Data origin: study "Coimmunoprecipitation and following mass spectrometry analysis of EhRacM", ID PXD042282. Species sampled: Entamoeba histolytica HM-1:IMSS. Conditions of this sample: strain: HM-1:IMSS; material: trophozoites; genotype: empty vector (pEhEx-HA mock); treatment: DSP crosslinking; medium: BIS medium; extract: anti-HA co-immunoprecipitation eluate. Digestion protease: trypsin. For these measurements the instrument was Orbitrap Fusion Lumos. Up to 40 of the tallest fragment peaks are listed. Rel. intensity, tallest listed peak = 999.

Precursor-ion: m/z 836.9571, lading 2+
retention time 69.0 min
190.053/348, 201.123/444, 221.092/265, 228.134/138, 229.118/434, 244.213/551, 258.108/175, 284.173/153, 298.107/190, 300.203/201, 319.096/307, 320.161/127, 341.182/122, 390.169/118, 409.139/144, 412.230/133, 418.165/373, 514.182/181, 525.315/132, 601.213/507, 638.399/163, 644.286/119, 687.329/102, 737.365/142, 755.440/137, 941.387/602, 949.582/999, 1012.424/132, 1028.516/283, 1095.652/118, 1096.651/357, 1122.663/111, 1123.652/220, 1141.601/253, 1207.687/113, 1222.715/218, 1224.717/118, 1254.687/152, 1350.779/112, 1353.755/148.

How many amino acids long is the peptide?
Residue count: 14.

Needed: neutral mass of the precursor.
1671.900 Da, from (m/z − 1.00728) × 2.

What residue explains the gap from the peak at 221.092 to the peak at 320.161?
Measured gap 99.069 versus residue mass 99.068: a match to valine (V).

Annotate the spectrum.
{"y2 +HK": 284.173, "y3 +Q": 412.230, "y4 +I": 525.315, "y5 +L": 638.399, "y8 +PTI": 949.582, "y9 +F": 1096.651, "y10 +Q": 1224.717, "y11 +E": 1353.755, "b2 +YG": 221.092, "b3 +V": 320.161, "y10-NH3": 1207.687}

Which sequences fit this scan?
YGVEQFPTILIQHK
Match probability: 99%

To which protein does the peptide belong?
Thioredoxin, putative (EHI_021560, C4M067), residues 187 to 200.

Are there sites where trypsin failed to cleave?
Count: 0.

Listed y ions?
y2, y3, y4, y5, y8, y9, y10 and y11.